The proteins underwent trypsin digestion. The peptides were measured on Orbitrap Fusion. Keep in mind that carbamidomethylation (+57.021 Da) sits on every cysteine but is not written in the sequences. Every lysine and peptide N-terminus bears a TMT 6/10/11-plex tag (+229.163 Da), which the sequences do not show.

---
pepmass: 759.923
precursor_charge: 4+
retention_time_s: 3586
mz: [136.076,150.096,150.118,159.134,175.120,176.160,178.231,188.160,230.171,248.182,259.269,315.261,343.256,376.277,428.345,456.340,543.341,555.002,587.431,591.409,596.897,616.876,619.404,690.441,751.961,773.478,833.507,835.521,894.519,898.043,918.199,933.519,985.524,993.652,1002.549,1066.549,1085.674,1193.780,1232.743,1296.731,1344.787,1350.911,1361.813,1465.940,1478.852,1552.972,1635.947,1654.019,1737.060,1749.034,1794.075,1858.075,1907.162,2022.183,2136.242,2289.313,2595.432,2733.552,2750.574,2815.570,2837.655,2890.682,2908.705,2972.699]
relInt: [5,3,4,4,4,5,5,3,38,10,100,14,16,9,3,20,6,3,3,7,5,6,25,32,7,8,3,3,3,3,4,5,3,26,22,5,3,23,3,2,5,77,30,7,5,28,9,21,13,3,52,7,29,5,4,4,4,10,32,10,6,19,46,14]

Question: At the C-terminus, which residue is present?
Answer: Lysine (K)

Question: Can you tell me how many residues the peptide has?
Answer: Number of residues: 18.

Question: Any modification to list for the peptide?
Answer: Yes, this peptide has oxidation on M5 and oxidation on M10.

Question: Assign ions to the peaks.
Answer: 376.277 y1 +K; 993.652 y4 +PYK; 1350.911 y5 +K; 1465.940 y6 +D; 1552.972 y7 +S; 1654.019 y8 +T; 1858.075 y10 +GM(ox); 343.256 b1 +I; 456.340 b2 +L; 619.404 b3 +Y; 690.441 b4 +A; 1066.549 b7 +M(ox)ND; 1737.060 y9-CH4SO; 1794.075 y10-CH4SO; 1907.162 y11-CH4SO; 2022.183 y12-CH4SO; 2136.242 y13-CH4SO; 773.478 b5-CH4SO; 1002.549 b7-CH4SO; 315.261 a1; 428.345 a2; 591.409 a3; 136.076 immonium Y; 230.171 tag ion

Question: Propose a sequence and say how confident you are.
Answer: ILYAM(ox)NDLGM(ox)TSDKPYKK (highly likely)

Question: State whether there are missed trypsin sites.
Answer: 1, namely after K17.

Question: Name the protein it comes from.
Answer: DNA gyrase subunit A (gyrA, P05653), residues 49 to 66.

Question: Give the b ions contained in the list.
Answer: b1, b2, b3, b4 and b7.